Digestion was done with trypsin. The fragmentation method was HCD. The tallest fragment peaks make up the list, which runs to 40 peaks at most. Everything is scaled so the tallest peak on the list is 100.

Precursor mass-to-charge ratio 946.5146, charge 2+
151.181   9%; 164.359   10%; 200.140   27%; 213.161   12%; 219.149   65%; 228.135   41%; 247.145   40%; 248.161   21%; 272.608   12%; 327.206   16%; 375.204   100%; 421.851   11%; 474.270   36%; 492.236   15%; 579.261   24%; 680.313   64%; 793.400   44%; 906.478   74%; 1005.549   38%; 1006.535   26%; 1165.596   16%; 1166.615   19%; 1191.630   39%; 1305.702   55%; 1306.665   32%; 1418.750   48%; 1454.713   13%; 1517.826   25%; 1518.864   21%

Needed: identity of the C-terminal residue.
Residue: lysine (K).

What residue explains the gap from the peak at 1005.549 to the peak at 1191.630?
Difference 186.081, in line with tryptophan (W) (residue mass 186.079).

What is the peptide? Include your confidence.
{"FVQVLNWVLLTSDETK": 0.99}

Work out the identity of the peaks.
* 248.161 = y2 +TK
* 492.236 = y4 +DE
* 579.261 = y5 +S
* 680.313 = y6 +T
* 793.400 = y7 +L
* 906.478 = y8 +L
* 1005.549 = y9 +V
* 1191.630 = y10 +W
* 1418.750 = y12 +LN
* 1517.826 = y13 +V
* 247.145 = b2 +FV
* 375.204 = b3 +Q
* 474.270 = b4 +V
* 219.149 = a2
* 200.140 = VQ-CO internal
* 213.161 = VL internal
* 228.135 = VQ internal
* 327.206 = VQV internal

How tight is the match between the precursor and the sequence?
The expected m/z is 946.5118, making the error +2.9 ppm.

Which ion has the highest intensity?
m/z 375.204 represents b3, namely the first 3 residues (FVQ), charge 1+.